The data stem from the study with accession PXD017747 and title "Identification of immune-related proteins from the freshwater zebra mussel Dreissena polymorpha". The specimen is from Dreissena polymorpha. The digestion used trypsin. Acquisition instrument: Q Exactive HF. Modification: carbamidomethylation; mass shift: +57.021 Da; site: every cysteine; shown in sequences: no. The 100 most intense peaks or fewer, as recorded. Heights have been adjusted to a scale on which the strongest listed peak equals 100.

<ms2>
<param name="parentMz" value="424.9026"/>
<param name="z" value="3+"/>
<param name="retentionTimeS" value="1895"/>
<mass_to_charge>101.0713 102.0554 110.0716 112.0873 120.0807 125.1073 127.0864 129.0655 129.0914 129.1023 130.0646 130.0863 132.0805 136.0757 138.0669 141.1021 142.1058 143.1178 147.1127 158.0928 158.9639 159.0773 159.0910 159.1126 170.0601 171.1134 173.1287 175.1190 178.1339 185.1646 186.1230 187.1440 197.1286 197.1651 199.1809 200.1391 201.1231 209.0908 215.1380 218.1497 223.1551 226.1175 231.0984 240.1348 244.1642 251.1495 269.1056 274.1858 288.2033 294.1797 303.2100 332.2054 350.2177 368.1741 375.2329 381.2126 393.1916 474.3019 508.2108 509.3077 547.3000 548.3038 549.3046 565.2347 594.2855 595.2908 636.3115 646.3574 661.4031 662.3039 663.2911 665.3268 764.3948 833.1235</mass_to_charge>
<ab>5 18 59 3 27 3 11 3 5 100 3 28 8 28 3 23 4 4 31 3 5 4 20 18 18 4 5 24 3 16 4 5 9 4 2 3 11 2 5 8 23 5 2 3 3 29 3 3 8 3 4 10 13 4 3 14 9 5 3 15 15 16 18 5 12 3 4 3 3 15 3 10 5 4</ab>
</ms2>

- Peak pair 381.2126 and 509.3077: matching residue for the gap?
  A gap of 128.0951 fits lysine (K), residue mass 128.0950.

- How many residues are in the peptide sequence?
  It contains 11 residues.

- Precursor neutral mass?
  Take the m/z, subtract 1.00728, multiply what remains by 3, and you get 1271.686 Da.

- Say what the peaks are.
  y1-H2O+ 129.1023, imm H 110.0716, y1+ 147.1127, b2+ 251.1495, y1-NH3+ 130.0863, imm Y 136.0757, a2+ 223.1551, imm E 102.0554, y4+ 509.3077, y3+ 381.2126, b3+ 350.2177, b5+ 594.2855, y2-NH3+ 201.1231, b6+ 665.3268, b3-H2O+ 332.2054, y2+ 218.1497, b7+ 764.3948, y2-H2O+ 200.1391, b5+ 13C 595.2908, b4++ 240.1348

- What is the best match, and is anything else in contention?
  HLVEDAVKYAK - 99%

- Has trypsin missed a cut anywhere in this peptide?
  1 missed: after K8.

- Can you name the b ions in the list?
  b2, b3, b4, b5, b6 and b7.